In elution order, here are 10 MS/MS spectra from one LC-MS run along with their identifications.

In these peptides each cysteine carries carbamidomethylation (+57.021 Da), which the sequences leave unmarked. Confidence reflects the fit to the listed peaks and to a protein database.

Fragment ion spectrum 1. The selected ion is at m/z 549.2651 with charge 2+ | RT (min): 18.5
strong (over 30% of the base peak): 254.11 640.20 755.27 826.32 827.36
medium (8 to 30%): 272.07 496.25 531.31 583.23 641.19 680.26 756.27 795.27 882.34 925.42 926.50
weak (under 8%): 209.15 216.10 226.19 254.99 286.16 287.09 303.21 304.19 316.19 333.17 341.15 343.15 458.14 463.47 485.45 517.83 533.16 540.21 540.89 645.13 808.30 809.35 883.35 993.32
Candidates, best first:
#1 ATVADGSYSAR, 99%
PTMs: none
Molecular formula: C45H72N14O18
Mass error: +0.7 ppm
Labelled peaks: b3-H2O at 254.11, b3 at 272.07, y3-NH3 at 316.19, y3 at 333.17, b4 at 343.15, b5 at 458.14, y4 at 496.25, parent-H2O++ at 540.21, y5 at 583.23, y6 at 640.20, y6 13C at 641.19, y7 at 755.27, y7 13C at 756.27, y8-H2O at 808.30, y8 at 826.32, y8 13C at 827.36, y9 at 925.42, y9 13C at 926.50

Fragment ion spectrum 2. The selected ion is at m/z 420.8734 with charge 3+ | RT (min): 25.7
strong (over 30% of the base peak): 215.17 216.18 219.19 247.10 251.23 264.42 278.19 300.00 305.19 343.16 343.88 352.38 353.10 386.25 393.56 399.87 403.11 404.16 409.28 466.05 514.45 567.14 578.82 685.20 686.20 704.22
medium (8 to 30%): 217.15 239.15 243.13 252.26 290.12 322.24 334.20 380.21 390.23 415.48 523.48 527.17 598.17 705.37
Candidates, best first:
#1 SQELVHTGMMK, 98%
PTMs: none
Molecular formula: C52H89N15O17S2
Mass error: -1.5 ppm
Labelled peaks: y2 at 278.19, y6++ at 353.10, y3 at 409.28, y4 at 466.05, y9++ at 523.48, y5 at 567.14, y6 at 704.22, y6 13C at 705.37

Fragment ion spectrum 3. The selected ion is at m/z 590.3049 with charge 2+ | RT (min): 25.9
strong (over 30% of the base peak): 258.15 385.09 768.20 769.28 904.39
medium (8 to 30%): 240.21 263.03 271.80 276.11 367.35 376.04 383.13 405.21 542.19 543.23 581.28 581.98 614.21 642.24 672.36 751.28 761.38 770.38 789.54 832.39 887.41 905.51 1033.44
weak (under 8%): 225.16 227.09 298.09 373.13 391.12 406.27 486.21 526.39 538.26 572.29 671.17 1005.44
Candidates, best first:
#1 RLSEGVFDEK, 99%
PTMs: none
Molecular formula: C51H82N14O18
Mass error: +1.8 ppm
Labelled peaks: y2-H2O at 258.15, y2 at 276.11, y3-H2O at 373.13, y3 at 391.12, b4 at 486.21, y4 at 538.26, b5 at 543.23, parent-H2O++ at 581.28, b6 at 642.24, a7 at 761.38, b8-NH3 at 887.41, b8 at 904.39, b8 13C at 905.51, b9 at 1033.44

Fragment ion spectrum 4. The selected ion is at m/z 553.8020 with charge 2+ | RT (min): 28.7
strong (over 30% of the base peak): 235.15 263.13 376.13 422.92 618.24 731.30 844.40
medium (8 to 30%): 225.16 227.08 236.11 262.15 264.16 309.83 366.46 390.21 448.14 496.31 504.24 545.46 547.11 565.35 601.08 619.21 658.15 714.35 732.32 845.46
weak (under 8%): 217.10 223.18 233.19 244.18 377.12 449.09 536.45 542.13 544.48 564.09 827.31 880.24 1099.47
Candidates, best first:
#1 DFLLNNSKR, 98%
PTMs: none
Molecular formula: C48H79N15O15
Mass error: +1.3 ppm
Labelled peaks: a2 at 235.15, b2 at 263.13, y5++ at 309.83, y6++ at 366.46, b3 at 376.13, b3 13C at 377.12, y3 at 390.21, y7++ at 422.92, y8++ at 496.31, y4 at 504.24, y5 at 618.24, y5 13C at 619.21, y6-NH3 at 714.35, y6 at 731.30, y6 13C at 732.32, y7-NH3 at 827.31, y7 at 844.40, y7 13C at 845.46

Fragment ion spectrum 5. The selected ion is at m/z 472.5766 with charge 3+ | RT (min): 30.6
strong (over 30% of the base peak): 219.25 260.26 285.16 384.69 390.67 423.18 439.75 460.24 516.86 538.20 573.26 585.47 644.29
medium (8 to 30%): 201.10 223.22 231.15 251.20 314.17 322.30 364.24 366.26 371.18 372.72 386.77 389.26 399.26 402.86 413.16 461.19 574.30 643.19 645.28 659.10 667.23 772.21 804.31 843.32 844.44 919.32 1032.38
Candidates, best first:
#1 KHFDDEALAELK, 99%
PTMs: none
Molecular formula: C63H98N16O21
Mass error: -0.9 ppm
Labelled peaks: y2 at 260.26, b5++ at 322.30, y3-H2O at 371.18, b6++ at 386.77, y3 at 389.26, b3 at 413.16, y4 at 460.24, y4 13C at 461.19, y5 at 573.26, y5 13C at 574.30, b5 at 643.19, y6 or y11++ at 644.29, b6 at 772.21, b7 at 843.32, b7 13C at 844.44

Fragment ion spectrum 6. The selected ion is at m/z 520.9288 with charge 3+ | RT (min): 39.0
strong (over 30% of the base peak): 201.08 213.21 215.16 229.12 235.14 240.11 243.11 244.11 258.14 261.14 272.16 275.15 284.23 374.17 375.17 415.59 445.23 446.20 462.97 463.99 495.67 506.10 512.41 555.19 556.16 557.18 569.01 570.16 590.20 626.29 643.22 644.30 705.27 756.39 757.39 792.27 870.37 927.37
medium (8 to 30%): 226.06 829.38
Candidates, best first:
#1 ADLGLTPTSDGNMIR, 90%
PTMs: none
Molecular formula: C64H109N19O24S
Mass error: +2.1 ppm
Labelled peaks: a3 at 272.16, y9++ at 495.67, y5 at 590.20, y6 at 705.27, y7 at 792.27

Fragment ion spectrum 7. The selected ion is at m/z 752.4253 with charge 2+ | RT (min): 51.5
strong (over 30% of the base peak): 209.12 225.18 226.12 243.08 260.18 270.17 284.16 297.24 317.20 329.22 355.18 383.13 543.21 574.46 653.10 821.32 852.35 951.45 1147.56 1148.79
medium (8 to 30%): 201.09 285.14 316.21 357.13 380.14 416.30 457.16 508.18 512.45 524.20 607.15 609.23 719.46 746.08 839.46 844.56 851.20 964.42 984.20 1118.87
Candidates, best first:
#1 GVLSPVVDINISYK, 90%
PTMs: none
Molecular formula: C69H114N16O21
Mass error: +1.1 ppm
Labelled peaks: b3 at 270.17, b4 at 357.13, y3-NH3 at 380.14, y10++ at 574.46, y5-NH3 at 607.15, y6-H2O at 719.46, y7 at 852.35, y8 at 951.45, y10 at 1147.56

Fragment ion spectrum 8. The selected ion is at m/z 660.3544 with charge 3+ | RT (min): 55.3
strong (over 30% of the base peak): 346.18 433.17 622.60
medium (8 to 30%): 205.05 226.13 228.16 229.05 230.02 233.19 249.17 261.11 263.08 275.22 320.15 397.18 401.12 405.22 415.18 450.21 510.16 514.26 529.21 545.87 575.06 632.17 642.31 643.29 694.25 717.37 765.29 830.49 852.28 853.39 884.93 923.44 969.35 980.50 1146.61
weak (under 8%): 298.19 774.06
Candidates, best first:
#1 VGYIGFVPPQIMTWDKK, 90%
PTMs: none
Molecular formula: C95H143N21O23S
Mass error: +1.4 ppm
Labelled peaks: y2 at 275.22, b3 at 320.15, b4-H2O or y10+++ at 415.18, b4 at 433.17, y10++ at 622.60, y13++ at 774.06, y14++ at 830.49, y9 at 1146.61

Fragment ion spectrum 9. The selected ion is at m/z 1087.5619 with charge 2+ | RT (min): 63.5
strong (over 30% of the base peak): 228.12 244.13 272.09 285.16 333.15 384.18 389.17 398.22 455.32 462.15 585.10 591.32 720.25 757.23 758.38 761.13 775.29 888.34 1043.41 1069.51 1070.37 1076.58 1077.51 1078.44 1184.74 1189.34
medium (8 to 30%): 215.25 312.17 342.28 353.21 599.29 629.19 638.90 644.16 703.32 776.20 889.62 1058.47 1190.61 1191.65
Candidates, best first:
#1 NIGLVGTFSTSFTEPFTISR, 90%
PTMs: none
Molecular formula: C99H152N24O31
Mass error: +1.7 ppm
Labelled peaks: b2 at 228.12, b3 at 285.16, b4 at 398.22, y6-NH3 at 703.32, y6 at 720.25, parent-H2O++ at 1078.44, y10 at 1184.74

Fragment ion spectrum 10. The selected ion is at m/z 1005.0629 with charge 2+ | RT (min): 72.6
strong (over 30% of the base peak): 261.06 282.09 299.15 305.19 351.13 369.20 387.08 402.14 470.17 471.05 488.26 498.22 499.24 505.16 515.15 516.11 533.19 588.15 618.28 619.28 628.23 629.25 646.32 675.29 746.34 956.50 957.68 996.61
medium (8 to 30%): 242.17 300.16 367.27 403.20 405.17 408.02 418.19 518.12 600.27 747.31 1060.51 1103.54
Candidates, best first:
#1 QGISFIPYFPLASGLLTGK, 99%
PTMs: none
Molecular formula: C97H149N21O25
Mass error: +3.9 ppm
Labelled peaks: b3-NH3 at 282.09, b3 at 299.15, y3 at 305.19, y4 at 418.19, a5 at 505.16, b5-H2O at 515.15, b5 at 533.19, a6 at 618.28, b6-H2O at 628.23, b6 at 646.32, y7 at 675.29, y8 at 746.34, y10 at 956.50, y11 at 1103.54

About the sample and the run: Source organism: Bacillus subtilis subsp. subtilis NCIB 3610 = ATCC 6051 = DSM 10. Sample conditions: strain: NCIB 3610; material: pellicle biofilm cells; time: 32 h. The proteins were cleaved with trypsin. The technique used to fragment the peptides was HCD. MS2 resolution: low (0.5 m/z tolerance).